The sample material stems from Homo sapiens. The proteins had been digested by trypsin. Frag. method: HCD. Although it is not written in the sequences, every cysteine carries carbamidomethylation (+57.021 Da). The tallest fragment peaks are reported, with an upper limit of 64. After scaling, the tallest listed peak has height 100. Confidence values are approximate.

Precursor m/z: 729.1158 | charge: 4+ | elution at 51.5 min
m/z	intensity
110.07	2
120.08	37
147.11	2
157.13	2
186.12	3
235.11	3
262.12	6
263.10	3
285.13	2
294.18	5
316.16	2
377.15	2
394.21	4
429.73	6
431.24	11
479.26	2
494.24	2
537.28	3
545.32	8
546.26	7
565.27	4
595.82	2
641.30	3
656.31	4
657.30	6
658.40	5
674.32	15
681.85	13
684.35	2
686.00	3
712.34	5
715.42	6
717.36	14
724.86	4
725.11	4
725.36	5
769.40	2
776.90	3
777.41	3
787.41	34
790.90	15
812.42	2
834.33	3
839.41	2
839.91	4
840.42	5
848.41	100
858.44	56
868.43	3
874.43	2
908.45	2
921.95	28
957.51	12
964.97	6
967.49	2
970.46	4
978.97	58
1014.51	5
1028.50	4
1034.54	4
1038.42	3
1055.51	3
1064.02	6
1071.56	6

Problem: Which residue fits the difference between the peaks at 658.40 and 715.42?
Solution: The spacing of 57.02 matches glycine (G), whose residue mass is 57.02.

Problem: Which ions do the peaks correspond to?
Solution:
| m/z | ion |
|---|---|
| 147.11 | y1 |
| 294.18 | y2 |
| 431.24 | y3 |
| 674.32 | y5 |
| 787.41 | y6 |
| 394.21 | y6^2 |
| 858.44 | y7 |
| 429.73 | y7^2 |
| 957.51 | y8 |
| 479.26 | y8^2 |
| 1071.56 | y9 |
| 545.32 | b5 |
| 658.40 | b6 |
| 715.42 | b7 |
| 1034.54 | b10 |
| 595.82 | b11^2 |
| 681.85 | b13^2 |
| 717.36 | b14^2 |
| 790.90 | b15^2 |
| 848.41 | b16^2 |
| 921.95 | b17^2 |
| 978.97 | b18^2 |
| 1028.50 | b19^2 |
| 686.00 | b19^3 |
| 1064.02 | b20^2 |
| 656.31 | y5-H2O |
| 657.30 | y5-NH3 |
| 769.40 | y6-H2O |
| 839.41 | b16-H2O^2 |
| 839.91 | b16-NH3^2 |
| 970.46 | b18-NH3^2 |
| 1055.51 | b20-NH3^2 |
| 724.86 | p-NH3^4 |
| 235.11 | int FD-CO |
| 262.12 | int FN |
| 263.10 | int FD |
| 285.13 | int HF |
| 377.15 | int DFN |
| 494.24 | int LQDH |
| 110.07 | imm. H |
| 120.08 | imm. F |
| 725.11 | p-NH3^4+i |
| 725.36 | p-NH3^4+2i |

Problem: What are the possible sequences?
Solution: RAFIGIGFGDRGDAFDFNVALQDHFK
Probability correct: 99%
Also possible: nothing close

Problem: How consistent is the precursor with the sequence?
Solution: By calculation the m/z is 729.1162, which means an error of -0.6 ppm.

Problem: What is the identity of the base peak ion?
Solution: At m/z 848.41: b16^2, corresponding to the first 16 residues (RAFIGIGFGDRGDAFD), charge 2+.

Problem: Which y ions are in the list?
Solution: y1, y2, y3, y5, y6, y7, y8 and y9.

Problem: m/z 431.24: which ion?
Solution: The identity of the m/z 431.24 peak is y3: the last 3 residues (HFK), charge 1+.